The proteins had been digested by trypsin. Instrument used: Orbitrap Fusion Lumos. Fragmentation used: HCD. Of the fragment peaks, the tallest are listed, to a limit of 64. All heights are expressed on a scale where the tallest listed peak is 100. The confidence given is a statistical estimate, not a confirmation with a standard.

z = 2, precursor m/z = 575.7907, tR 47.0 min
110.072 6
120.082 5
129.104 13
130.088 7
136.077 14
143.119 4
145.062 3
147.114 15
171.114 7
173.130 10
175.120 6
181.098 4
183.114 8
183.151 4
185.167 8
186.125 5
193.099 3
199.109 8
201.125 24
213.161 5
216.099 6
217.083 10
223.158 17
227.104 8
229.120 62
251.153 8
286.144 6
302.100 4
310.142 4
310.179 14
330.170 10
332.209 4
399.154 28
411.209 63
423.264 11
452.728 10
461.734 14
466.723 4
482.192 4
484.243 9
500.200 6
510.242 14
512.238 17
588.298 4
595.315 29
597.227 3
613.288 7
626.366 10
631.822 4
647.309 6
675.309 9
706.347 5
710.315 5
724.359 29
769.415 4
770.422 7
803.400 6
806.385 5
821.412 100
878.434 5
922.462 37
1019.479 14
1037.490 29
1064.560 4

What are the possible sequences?
IDTPEGDIYK
Assignment confidence: 99%

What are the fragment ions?
m/z 129.10: y1-H2O
m/z 130.09: y1-NH3
m/z 136.08: imm Y
m/z 147.11: y1
m/z 171.11: TP-CO internal
m/z 181.10: TP-H2O internal
m/z 199.11: TP internal
m/z 201.13: a2
m/z 217.08: DT internal
m/z 227.10: PE internal
m/z 229.12: b2
m/z 286.14: GDI internal
m/z 302.10: EGD internal
m/z 310.18: y2
m/z 330.17: b3
m/z 399.15: PEGD internal
m/z 411.21: y7^2+
m/z 423.26: y3
m/z 452.73: y8-H2O^2+
m/z 461.73: y8^2+
m/z 510.24: y9-H2O^2+
m/z 512.24: PEGDI internal
m/z 595.32: y5
m/z 613.29: b6
m/z 675.31: PEGDIY internal
m/z 706.35: y6-H2O
m/z 724.36: y6
m/z 803.40: y7-H2O
m/z 821.41: y7
m/z 922.46: y8
m/z 1019.48: y9-H2O
m/z 1037.49: y9

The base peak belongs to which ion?
m/z 821.412 is identified as y7, representing the last 7 residues (PEGDIYK), charge 1+.

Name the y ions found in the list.
y1, y2, y3, y5, y6, y7, y8 and y9.

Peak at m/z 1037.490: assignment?
At m/z 1037.490 the ion is y9, which denotes the last 9 residues (DTPEGDIYK), charge 1+.